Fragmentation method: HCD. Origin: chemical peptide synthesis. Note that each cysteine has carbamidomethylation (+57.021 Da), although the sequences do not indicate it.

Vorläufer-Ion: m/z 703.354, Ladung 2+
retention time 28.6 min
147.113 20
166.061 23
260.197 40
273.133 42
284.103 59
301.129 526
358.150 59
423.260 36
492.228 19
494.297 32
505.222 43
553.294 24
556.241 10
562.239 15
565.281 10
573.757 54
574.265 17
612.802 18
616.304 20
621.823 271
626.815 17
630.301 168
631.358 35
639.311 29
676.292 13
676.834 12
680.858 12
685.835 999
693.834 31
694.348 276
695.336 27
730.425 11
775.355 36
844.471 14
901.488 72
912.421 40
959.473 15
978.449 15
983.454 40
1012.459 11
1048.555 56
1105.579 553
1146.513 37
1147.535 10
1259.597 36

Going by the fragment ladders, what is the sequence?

The precursor ion at m/z 703.354 carries charge 2+, so its neutral mass is 1404.693 Da.

Take water plus a proton (19.018) as the start and read the y series from the C-terminus:
y1 147.113: +128.095 = K
y2 260.197: +113.084 = L/I
y3 423.260: +163.063 = Y
y4 494.297: +71.037 = A
y5 631.358: +137.061 = H
y6 730.425: +99.067 = V
y7 844.471: +114.046 = N
y8 901.488: +57.017 = G
y9 1048.555: +147.067 = F
y10 1105.579: +57.024 = G
Mass difference, last y ion to MH+: 300.12 = perhaps H + Y, or N + W (order unknown)

From a start of one proton (1.007), the b ions read from the N-terminal end:
b2 301.129: +300.122 = perhaps H + Y, or N + W (order unknown)
b3 358.150: +57.021 = G
b4 505.222: +147.072 = F
b5 562.239: +57.017 = G
b7 775.355: +213.116 = perhaps G + R, or N + V (order unknown)
b9 983.454: +208.099 = perhaps A + H (order unknown)
b10 1146.513: +163.059 = Y
b11 1259.597: +113.084 = L/I
The whole peptide (MH+ - H2O) lies 128.09 above the last b ion, matching K

Sequence with mass gaps: (300.122 Da)GFGNVHAYLK. L is written for L/I.

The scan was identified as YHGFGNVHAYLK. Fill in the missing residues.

- YH: calculated 300.122, observed 300.122
Peptide mass: 1404.694 Da (calculated).

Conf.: confident
Peak identities:
147.113	y1+
260.197	y2+
273.133	a2+
301.129	b2+
358.150	b3+
423.260	y3+
492.228	b9++
494.297	y4+
505.222	b4+
553.294	y10++
562.239	b5+
573.757	b10++
621.823	y11++
630.301	b11++
631.358	y5+
694.348	precursor-H2O++
730.425	y6+
775.355	b7+
844.471	y7+
901.488	y8+
983.454	b9+
1048.555	y9+
1105.579	y10+
1146.513	b10+
1259.597	b11+